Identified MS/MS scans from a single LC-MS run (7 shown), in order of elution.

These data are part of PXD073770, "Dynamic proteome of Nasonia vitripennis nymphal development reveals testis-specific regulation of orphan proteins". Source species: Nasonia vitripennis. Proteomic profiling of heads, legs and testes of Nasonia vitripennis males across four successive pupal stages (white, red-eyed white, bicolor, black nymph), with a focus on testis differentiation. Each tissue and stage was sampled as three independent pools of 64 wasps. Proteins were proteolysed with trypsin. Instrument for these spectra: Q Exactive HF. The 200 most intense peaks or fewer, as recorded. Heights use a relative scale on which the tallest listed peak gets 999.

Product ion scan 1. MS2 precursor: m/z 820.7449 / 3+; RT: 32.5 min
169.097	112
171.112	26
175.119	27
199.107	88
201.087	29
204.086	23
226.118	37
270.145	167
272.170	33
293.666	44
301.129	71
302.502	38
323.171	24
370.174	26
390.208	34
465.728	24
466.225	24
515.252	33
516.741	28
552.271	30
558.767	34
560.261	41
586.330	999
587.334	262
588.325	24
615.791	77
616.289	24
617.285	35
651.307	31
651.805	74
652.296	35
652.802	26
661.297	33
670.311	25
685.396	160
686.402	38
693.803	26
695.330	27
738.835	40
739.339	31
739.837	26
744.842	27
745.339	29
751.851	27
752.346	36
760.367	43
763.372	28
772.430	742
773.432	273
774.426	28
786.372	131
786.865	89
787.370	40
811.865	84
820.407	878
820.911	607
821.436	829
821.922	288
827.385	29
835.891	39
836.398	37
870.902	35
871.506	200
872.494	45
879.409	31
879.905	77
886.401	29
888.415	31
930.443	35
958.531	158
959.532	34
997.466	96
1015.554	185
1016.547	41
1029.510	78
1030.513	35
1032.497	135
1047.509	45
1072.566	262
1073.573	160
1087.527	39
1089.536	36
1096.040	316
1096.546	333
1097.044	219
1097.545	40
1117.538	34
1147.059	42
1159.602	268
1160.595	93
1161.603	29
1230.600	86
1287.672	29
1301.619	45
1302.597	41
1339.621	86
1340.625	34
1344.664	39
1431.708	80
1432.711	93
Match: APTPPSNHQVSGGASGGSVSVPVSQR
P(correct): 99%
Could also be: none found
PTMs: none; Theoretical neutral mass: 2459.2153 Da; Backbone bonds with an ion: 18 of 25; Species: Nasonia vitripennis
Annotated peaks:
m/z 169.097: b2
m/z 171.112: internal PT-CO
m/z 175.119: y1
m/z 199.107: internal PT
m/z 270.145: b3
m/z 293.666: y5(2+)
m/z 390.208: y3
m/z 465.728: b9(2+)
m/z 466.225: b9(2+) isotope
m/z 515.252: b10(2+)
m/z 558.767: b11(2+)
m/z 586.330: y5
m/z 587.334: y5 isotope
m/z 615.791: b13(2+)
m/z 616.289: b13(2+) isotope
m/z 651.307: b14(2+)
m/z 685.396: y6
m/z 686.402: y6 isotope
m/z 751.851: b17(2+)
m/z 752.346: b17(2+) isotope
m/z 772.430: y7
m/z 773.432: y7 isotope
m/z 786.372: b18-H2O(2+)
m/z 835.891: b19-H2O(2+)
m/z 836.398: b19-H2O(2+) isotope
m/z 871.506: y8
m/z 879.409: b20-H2O(2+)
m/z 879.905: b20-NH3(2+)
m/z 888.415: b20(2+)
m/z 930.443: b9
m/z 958.531: y9
m/z 959.532: y9 isotope
m/z 1015.554: y10
m/z 1029.510: b10
m/z 1030.513: b10 isotope
m/z 1047.509: y22(2+)
m/z 1072.566: y11
m/z 1073.573: y11 isotope
m/z 1087.527: y23-NH3(2+)
m/z 1096.040: y23(2+)
m/z 1096.546: y23(2+) isotope
m/z 1097.044: y23(2+) 2nd isotope
m/z 1097.545: y23(2+) 3rd isotope
m/z 1159.602: y12
m/z 1230.600: b13
m/z 1287.672: y14
m/z 1301.619: b14
m/z 1344.664: y15
m/z 1431.708: y16
m/z 1432.711: y16 isotope

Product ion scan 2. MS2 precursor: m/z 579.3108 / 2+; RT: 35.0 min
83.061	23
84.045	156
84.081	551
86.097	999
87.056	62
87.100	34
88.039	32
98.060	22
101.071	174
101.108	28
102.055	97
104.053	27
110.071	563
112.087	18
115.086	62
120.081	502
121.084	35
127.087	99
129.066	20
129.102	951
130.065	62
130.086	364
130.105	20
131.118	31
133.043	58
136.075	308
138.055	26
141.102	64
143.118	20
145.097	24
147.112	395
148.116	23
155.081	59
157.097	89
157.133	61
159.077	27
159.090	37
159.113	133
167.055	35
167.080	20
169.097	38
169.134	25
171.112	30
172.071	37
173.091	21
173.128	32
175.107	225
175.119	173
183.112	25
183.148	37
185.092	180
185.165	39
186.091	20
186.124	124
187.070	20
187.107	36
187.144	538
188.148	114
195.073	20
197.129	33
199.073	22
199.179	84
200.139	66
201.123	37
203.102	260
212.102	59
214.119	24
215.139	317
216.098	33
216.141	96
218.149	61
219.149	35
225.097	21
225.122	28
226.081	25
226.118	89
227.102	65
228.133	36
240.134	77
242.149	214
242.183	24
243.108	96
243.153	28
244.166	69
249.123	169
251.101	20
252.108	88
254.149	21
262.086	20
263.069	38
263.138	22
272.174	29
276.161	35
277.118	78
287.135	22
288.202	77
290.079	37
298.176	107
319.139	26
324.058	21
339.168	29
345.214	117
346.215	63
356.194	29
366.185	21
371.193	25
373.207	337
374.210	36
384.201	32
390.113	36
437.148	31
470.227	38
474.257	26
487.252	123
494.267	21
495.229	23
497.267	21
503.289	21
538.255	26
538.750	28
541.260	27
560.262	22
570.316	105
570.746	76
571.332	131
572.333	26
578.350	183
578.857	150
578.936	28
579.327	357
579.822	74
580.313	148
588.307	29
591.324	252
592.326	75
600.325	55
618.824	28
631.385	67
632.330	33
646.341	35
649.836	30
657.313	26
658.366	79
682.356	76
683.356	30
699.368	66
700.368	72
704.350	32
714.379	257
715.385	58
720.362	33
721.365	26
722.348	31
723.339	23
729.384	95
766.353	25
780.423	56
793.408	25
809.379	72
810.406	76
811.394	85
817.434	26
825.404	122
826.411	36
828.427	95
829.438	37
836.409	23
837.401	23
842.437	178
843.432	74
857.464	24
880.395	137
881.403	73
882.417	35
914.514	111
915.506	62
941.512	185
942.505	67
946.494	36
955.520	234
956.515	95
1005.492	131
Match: TTLQNLNPEK
P(correct): 99%
Could also be: none found
PTMs: none; Theoretical neutral mass: 1156.6088 Da; Backbone bonds with an ion: 6 of 9; Species: Nasonia vitripennis
Annotated peaks:
m/z 84.045: immonium E-H2O
m/z 84.081: immonium K-NH3
m/z 86.097: immonium L/I
m/z 87.056: immonium N
m/z 87.100: immonium L/I isotope
m/z 101.071: immonium Q
m/z 101.108: immonium K
m/z 102.055: immonium E
m/z 129.102: y1-H2O
m/z 130.086: y1-NH3
m/z 130.105: y1-H2O isotope
m/z 147.112: y1
m/z 148.116: y1 isotope
m/z 175.107: a2
m/z 185.092: b2-H2O
m/z 203.102: b2
m/z 298.176: b3-H2O
m/z 356.194: internal LQN
m/z 373.207: y3
m/z 374.210: y3 isotope
m/z 470.227: y4-NH3
m/z 487.252: y4
m/z 541.260: b5-NH3
m/z 714.379: y6
m/z 715.385: y6 isotope
m/z 825.404: y7-NH3
m/z 826.411: y7-NH3 isotope
m/z 842.437: y7
m/z 955.520: y8
m/z 956.515: y8 isotope

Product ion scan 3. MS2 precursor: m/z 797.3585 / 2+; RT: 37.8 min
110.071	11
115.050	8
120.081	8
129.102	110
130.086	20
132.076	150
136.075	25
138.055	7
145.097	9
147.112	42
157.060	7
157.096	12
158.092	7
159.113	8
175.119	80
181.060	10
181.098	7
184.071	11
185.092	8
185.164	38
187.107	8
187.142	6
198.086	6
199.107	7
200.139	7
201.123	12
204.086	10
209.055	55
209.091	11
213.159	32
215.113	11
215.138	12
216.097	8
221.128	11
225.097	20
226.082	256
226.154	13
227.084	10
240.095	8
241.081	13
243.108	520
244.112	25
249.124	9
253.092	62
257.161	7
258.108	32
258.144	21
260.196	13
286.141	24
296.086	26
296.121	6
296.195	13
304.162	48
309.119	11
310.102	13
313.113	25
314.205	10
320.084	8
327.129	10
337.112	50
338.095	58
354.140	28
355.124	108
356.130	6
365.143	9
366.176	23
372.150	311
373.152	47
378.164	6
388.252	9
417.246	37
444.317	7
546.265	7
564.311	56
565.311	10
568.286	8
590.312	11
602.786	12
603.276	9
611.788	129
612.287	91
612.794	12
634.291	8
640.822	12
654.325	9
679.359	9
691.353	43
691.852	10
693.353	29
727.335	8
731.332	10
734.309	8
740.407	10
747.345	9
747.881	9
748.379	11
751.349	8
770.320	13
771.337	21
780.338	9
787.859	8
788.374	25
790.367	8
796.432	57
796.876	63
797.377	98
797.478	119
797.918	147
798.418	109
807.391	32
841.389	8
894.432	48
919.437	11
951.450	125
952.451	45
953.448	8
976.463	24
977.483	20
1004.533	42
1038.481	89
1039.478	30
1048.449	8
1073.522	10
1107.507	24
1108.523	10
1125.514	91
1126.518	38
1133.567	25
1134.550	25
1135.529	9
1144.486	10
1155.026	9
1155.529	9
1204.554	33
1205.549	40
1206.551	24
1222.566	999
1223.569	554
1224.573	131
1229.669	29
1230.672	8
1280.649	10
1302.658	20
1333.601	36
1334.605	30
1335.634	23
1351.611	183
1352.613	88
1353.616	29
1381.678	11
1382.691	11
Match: NQEPSSGSNEFLER
P(correct): 99%
Could also be: none found
PTMs: none; Theoretical neutral mass: 1592.7067 Da; Backbone bonds with an ion: 12 of 13; Species: Nasonia vitripennis
Annotated peaks:
m/z 120.081: immonium F
m/z 157.096: internal PS-CO
m/z 158.092: y1-NH3
m/z 175.119: y1
m/z 185.092: internal PS
m/z 215.113: a2
m/z 225.097: b2-H2O
m/z 226.082: b2-NH3
m/z 227.084: b2-NH3 isotope
m/z 240.095: internal QE-H2O
m/z 243.108: b2
m/z 244.112: b2 isotope
m/z 258.108: internal QE
m/z 304.162: y2
m/z 354.140: b3-H2O
m/z 355.124: b3-NH3
m/z 356.130: b3-NH3 isotope
m/z 372.150: b3
m/z 373.152: b3 isotope
m/z 417.246: y3
m/z 564.311: y4
m/z 565.311: y4 isotope
m/z 602.786: y11-H2O(2+)
m/z 603.276: y11-NH3(2+)
m/z 611.788: y11(2+)
m/z 612.287: y11(2+) isotope
m/z 612.794: y11(2+) 2nd isotope
m/z 693.353: y5
m/z 731.332: y13-H2O(2+)
m/z 790.367: y6-NH3
m/z 807.391: y6
m/z 894.432: y7
m/z 951.450: y8
m/z 952.451: y8 isotope
m/z 953.448: y8 2nd isotope
m/z 1038.481: y9
m/z 1039.478: y9 isotope
m/z 1107.507: y10-H2O
m/z 1125.514: y10
m/z 1126.518: y10 isotope
m/z 1204.554: y11-H2O
m/z 1205.549: y11-NH3
m/z 1206.551: y11-NH3 isotope
m/z 1222.566: y11
m/z 1223.569: y11 isotope
m/z 1224.573: y11 2nd isotope
m/z 1333.601: y12-H2O
m/z 1334.605: y12-H2O isotope
m/z 1351.611: y12
m/z 1352.613: y12 isotope
m/z 1353.616: y12 2nd isotope

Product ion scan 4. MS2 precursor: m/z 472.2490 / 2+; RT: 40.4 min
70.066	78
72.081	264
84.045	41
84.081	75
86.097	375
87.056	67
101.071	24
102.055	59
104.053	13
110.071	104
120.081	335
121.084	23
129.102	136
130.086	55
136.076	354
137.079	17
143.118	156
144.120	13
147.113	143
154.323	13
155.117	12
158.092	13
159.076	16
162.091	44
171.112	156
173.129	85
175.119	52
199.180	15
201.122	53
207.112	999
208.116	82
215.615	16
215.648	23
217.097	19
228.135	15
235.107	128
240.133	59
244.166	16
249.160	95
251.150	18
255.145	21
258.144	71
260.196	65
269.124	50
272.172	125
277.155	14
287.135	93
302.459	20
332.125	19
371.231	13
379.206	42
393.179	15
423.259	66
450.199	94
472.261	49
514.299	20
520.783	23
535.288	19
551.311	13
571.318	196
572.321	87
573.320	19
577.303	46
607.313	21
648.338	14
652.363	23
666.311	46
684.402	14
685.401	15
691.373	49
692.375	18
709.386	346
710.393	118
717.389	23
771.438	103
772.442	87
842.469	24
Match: SFGTQYIK
P(correct): 99%
Could also be: none found
PTMs: none; Theoretical neutral mass: 942.4811 Da; Backbone bonds with an ion: 6 of 7
Annotated peaks:
m/z 84.045: immonium Q-NH3
m/z 84.081: immonium K-NH3
m/z 86.097: immonium L/I
m/z 101.071: immonium Q
m/z 120.081: immonium F
m/z 121.084: immonium F isotope
m/z 129.102: y1-H2O
m/z 130.086: y1-NH3
m/z 136.076: immonium Y
m/z 137.079: immonium Y isotope
m/z 147.113: y1
m/z 159.076: internal GT
m/z 207.112: a2
m/z 208.116: a2 isotope
m/z 217.097: b2-H2O
m/z 235.107: b2
m/z 249.160: internal YI-CO
m/z 260.196: y2
m/z 269.124: internal GTQ-H2O
m/z 277.155: internal YI
m/z 287.135: internal GTQ
m/z 393.179: b4
m/z 423.259: y3
m/z 450.199: internal GTQY
m/z 551.311: y4
m/z 652.363: y5
m/z 691.373: y6-H2O
m/z 692.375: y6-H2O isotope
m/z 709.386: y6
m/z 710.393: y6 isotope
Probably co-isolated: LHQVEYAMEAVK, 3+, precursor 473.24. Ions: b2 251.150, b3 379.206, y5 577.303, b5 607.313, y6 648.338

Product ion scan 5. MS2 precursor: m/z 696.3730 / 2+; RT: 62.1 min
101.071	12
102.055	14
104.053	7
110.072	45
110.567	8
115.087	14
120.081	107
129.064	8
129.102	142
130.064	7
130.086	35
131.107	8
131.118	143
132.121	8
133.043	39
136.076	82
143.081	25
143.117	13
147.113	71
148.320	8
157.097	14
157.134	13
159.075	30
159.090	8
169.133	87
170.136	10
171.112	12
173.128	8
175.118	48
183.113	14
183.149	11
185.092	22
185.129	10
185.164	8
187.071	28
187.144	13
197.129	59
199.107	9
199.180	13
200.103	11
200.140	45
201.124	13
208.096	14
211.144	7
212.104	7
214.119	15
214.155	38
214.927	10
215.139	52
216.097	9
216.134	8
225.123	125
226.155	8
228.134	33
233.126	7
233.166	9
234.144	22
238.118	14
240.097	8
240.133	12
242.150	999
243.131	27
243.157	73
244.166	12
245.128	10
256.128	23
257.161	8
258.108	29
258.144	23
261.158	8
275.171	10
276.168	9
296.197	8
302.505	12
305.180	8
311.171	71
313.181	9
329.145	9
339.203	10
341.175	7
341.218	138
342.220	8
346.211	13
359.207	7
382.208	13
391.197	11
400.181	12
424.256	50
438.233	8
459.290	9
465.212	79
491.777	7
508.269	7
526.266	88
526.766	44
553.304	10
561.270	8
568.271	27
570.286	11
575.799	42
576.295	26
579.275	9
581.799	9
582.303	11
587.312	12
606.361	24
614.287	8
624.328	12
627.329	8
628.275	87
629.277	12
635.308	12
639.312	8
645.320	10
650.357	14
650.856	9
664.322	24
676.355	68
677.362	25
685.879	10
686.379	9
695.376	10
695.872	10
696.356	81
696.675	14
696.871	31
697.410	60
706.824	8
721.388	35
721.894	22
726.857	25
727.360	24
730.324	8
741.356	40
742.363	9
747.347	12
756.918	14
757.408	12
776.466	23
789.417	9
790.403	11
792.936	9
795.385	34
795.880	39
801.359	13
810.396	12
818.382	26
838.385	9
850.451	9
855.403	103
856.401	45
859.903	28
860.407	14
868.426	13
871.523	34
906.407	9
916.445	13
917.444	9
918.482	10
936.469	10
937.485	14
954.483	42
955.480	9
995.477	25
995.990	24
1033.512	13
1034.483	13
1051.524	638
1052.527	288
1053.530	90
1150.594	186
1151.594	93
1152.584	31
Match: IQVPVNLYC[+57.0215]ASK
P(correct): 99%
Could also be: none found
PTMs: carbamidomethylation on C9; Theoretical neutral mass: 1390.7279 Da; Backbone bonds with an ion: 9 of 11; Species: Nasonia vitripennis
Annotated peaks:
m/z 101.071: immonium Q
m/z 129.102: y1-H2O
m/z 130.086: y1-NH3
m/z 133.043: immonium C(cam)
m/z 136.076: immonium Y
m/z 147.113: y1
m/z 159.075: internal AS
m/z 169.133: internal VP-CO
m/z 170.136: internal VP-CO isotope
m/z 197.129: internal VP
m/z 200.140: internal QV-CO
m/z 214.119: internal VN
m/z 214.155: a2
m/z 216.134: y2-H2O
m/z 225.123: b2-NH3
m/z 228.134: internal QV
m/z 234.144: y2
m/z 242.150: b2
m/z 296.197: internal VPV
m/z 305.180: y3
m/z 311.171: internal PVN
m/z 341.218: b3
m/z 342.220: b3 isotope
m/z 391.197: internal NLY
m/z 424.256: internal QVPV
m/z 465.212: y4
m/z 526.266: y9(2+)
m/z 526.766: y9(2+) isotope
m/z 575.799: y10(2+)
m/z 628.275: y5
m/z 629.277: y5 isotope
m/z 741.356: y6
m/z 742.363: y6 isotope
m/z 747.347: internal PVNLYC[+57.0215]
m/z 855.403: y7
m/z 856.401: y7 isotope
m/z 1033.512: y9-H2O
m/z 1051.524: y9
m/z 1052.527: y9 isotope
m/z 1053.530: y9 2nd isotope
m/z 1150.594: y10
m/z 1151.594: y10 isotope

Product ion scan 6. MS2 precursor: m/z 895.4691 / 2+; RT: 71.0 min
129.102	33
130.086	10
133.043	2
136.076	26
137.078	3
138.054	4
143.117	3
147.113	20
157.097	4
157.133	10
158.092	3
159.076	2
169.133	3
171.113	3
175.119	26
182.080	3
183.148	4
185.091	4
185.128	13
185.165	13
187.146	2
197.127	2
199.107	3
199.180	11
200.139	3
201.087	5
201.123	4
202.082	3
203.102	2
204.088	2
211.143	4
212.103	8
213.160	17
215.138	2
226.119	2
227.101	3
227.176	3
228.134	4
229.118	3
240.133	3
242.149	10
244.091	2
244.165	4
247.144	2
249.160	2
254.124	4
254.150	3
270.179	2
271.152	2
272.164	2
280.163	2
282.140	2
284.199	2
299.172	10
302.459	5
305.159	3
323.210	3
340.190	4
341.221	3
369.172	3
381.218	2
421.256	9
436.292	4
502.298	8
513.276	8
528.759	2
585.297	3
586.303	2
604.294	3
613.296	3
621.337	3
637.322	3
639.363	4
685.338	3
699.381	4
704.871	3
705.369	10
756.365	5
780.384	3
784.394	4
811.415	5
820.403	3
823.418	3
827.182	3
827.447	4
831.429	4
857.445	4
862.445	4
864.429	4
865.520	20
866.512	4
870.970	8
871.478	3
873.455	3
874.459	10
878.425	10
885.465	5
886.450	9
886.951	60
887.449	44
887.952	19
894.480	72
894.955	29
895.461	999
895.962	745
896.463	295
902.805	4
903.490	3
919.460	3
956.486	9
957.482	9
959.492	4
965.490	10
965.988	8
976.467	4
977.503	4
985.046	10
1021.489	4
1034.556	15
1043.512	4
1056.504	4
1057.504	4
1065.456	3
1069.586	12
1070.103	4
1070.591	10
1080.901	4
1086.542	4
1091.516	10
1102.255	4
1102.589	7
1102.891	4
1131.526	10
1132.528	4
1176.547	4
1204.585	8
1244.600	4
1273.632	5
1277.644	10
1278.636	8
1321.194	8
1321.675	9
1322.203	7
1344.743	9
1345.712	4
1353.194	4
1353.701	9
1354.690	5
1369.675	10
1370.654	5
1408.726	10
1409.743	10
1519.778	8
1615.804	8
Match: NRLENEGATALAEVFR
P(correct): 90%
Could also be: none found
PTMs: none; Theoretical neutral mass: 1788.9119 Da; Backbone bonds with an ion: 7 of 15; Species: Nasonia vitripennis
Annotated peaks:
m/z 158.092: y1-NH3
m/z 175.119: y1
m/z 254.124: b2-NH3
m/z 271.152: b2
m/z 305.159: y2-NH3
m/z 421.256: y3
m/z 513.276: b4
m/z 528.759: b10(2+)
m/z 585.297: b11(2+)
m/z 621.337: y5
m/z 685.338: b13(2+)
m/z 756.365: b6
m/z 886.450: parent-H2O(2+)
m/z 886.951: parent-NH3(2+)
m/z 887.449: parent-NH3(2+) isotope
m/z 887.952: parent-NH3(2+) 2nd isotope
m/z 895.461: parent(2+)
m/z 895.962: parent(2+) isotope
m/z 896.463: parent(2+) 2nd isotope
m/z 1034.556: y10
m/z 1056.504: b10
m/z 1057.504: b10 isotope
m/z 1277.644: y12
m/z 1278.636: y12 isotope
m/z 1369.675: b13
m/z 1519.778: y14
m/z 1615.804: b15

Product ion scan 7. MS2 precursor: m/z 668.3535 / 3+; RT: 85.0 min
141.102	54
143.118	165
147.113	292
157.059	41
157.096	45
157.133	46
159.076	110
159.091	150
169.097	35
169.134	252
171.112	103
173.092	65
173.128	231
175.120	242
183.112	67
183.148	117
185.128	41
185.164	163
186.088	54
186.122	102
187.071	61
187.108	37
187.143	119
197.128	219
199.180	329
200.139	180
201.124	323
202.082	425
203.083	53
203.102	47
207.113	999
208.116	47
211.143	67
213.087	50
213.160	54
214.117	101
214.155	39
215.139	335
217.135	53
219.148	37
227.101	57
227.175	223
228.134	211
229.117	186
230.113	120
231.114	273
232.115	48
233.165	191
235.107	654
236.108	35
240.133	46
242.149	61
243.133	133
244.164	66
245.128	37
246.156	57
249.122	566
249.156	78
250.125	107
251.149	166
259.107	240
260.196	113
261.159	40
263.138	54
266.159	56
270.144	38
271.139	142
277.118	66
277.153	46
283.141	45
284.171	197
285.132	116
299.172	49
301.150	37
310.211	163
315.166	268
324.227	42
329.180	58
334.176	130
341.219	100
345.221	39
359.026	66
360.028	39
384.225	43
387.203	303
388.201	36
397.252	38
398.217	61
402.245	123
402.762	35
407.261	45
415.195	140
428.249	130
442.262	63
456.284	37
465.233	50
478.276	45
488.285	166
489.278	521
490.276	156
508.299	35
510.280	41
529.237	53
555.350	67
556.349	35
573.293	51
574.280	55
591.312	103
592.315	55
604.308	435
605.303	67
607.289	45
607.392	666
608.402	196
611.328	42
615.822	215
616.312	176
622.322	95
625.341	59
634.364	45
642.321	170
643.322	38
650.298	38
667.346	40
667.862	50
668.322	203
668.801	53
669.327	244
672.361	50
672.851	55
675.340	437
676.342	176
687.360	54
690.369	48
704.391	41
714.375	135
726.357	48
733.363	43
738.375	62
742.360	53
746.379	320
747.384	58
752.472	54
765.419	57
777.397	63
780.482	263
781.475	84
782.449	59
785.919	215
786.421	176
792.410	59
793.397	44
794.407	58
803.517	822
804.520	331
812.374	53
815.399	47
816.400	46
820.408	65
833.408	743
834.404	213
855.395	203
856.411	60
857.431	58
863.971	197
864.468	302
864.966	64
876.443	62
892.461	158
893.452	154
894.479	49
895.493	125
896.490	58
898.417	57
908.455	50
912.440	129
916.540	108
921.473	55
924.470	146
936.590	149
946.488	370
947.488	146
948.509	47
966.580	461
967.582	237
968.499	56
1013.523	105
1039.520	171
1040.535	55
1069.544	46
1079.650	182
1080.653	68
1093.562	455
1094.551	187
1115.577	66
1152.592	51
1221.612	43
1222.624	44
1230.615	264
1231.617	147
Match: EFGVNLLHFLSAADSGVAR
P(correct): 90%
Could also be: none found
PTMs: none; Theoretical neutral mass: 2002.0272 Da; Backbone bonds with an ion: 15 of 18
Annotated peaks:
m/z 175.120: y1
m/z 228.134: internal GVA
m/z 230.113: internal SAA
m/z 246.156: y2
m/z 249.122: a2
m/z 250.125: a2 isotope
m/z 259.107: b2-H2O
m/z 271.139: internal GVN
m/z 277.118: b2
m/z 315.166: internal SGVA
m/z 341.219: internal NLL
m/z 345.221: y3
m/z 384.225: internal GVNL
m/z 398.217: internal LHF
m/z 402.245: y4
m/z 415.195: b4-H2O
m/z 465.233: y10-NH3(2+)
m/z 478.276: internal NLLH
m/z 489.278: y5
m/z 529.237: b5-H2O
m/z 604.308: y6
m/z 615.822: y12(2+)
m/z 642.321: b6-H2O
m/z 643.322: b6-H2O isotope
m/z 672.361: y13(2+)
m/z 675.340: y7
m/z 676.342: y7 isotope
m/z 746.379: y8
m/z 747.384: y8 isotope
m/z 777.397: y15-NH3(2+)
m/z 785.919: y15(2+)
m/z 786.421: y15(2+) isotope
m/z 815.399: y9-H2O
m/z 816.400: y9-H2O isotope
m/z 833.408: y9
m/z 863.971: y17(2+)
m/z 864.468: y17(2+) isotope
m/z 864.966: y17(2+) 2nd isotope
m/z 892.461: b8-H2O
m/z 893.452: b8-NH3
m/z 946.488: y10
m/z 947.488: y10 isotope
m/z 1039.520: b9-H2O
m/z 1093.562: y11
m/z 1230.615: y12
m/z 1231.617: y12 isotope